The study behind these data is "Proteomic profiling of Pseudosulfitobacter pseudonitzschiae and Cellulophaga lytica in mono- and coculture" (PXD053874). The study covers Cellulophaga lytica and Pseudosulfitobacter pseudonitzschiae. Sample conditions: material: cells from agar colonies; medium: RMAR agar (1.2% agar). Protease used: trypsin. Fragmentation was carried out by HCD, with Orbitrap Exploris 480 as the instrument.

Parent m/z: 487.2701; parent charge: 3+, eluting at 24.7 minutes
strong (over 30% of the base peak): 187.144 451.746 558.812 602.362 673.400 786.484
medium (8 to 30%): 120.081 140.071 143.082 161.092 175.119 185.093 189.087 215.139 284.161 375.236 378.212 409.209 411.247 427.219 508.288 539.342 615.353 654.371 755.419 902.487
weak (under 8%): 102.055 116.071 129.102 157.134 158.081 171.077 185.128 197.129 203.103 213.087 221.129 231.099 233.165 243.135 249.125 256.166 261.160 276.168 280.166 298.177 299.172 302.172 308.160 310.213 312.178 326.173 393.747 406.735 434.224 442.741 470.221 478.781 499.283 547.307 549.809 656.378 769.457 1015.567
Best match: ETITLFTDKVHR
Match probability: 99%
Could also be: none
Formula: C65H106N18O20; Calculated monoisotopic mass: 1458.7831 Da; Precursor error: +3.7 ppm; Explained intensity: 50%; Cleavages seen: 10 of 11; Protein match: histidine kinase (Celly_3194, F0REJ6); Species: Cellulophaga lytica; Order taken from the database: E1-T2
Identified fragments: y9++ = 558.81, y7++ = 451.75, int(TI-CO) = 187.14, y8++ = 508.29, y7 = 902.49, y6 = 755.42, int(TI) = 215.14, y1 = 175.12, y6++ = 378.21, y10++ = 615.35, imm. F = 120.08, y5 = 654.37, y4 = 539.34, b4-H2O = 427.22, y3 = 411.25, b2-H2O = 213.09, y2 = 312.18, y7-H2O++ = 442.74, a2 = 203.10, y9-H2O++ = 549.81, y8 = 1015.57, a1 = 102.06, int(LF-CO) = 233.17, int(TI-H2O) = 197.13, b2 = 231.10, y8-H2O++ = 499.28, int(FT) = 249.13, b3-H2O = 326.17, int(FT-CO) = 221.13, int(LF) = 261.16
Likely also present: STIANLVTR (2+, m/z 487.79): b2 = 189.09, y2 = 276.17, b3 = 302.17, y3 = 375.24, y5 = 602.36, y6 = 673.40, y7 = 786.48